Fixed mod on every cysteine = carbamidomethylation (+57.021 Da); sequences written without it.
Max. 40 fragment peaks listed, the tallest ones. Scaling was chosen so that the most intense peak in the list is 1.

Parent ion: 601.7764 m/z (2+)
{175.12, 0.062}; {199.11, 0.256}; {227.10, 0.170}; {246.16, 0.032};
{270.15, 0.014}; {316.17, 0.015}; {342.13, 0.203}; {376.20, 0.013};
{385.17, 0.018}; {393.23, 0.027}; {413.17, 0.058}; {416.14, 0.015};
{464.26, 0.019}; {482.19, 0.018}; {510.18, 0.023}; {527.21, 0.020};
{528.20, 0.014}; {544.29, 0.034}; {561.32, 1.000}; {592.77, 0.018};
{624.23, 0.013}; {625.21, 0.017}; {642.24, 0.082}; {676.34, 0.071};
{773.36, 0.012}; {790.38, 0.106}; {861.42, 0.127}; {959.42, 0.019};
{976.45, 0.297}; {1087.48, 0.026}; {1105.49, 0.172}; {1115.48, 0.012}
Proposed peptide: PEDANDPAFAR 99%
Modifications: none
Theoretical neutral mass: 1201.5364 Da
Intensity explained: 98%
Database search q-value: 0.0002
Peaks accounted for:
y(1)	175.12
a(2)	199.11
b(2)	227.10
y(2)	246.16
internal-PAF	316.17
b(3)	342.13
y(3)-NH3	376.20
a(4)	385.17
y(3)	393.23
b(4)	413.17
internal-DAND	416.14
y(4)	464.26
b(5)-NH3	510.18
b(5)	527.21
y(5)-NH3	544.29
y(5)	561.32
parent-H2O^2	592.77
b(6)-H2O	624.23
b(6)-NH3	625.21
b(6)	642.24
y(6)	676.34
y(7)-NH3	773.36
y(7)	790.38
y(8)	861.42
y(9)-NH3	959.42
y(9)	976.45
y(10)-H2O	1087.48
y(10)	1105.49

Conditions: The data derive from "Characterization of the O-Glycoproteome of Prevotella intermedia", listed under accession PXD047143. Sample from Prevotella intermedia ATCC 25611 = DSM 20706. Proteolytic enzyme: trypsin. The mass spectrometer was Orbitrap Fusion Lumos.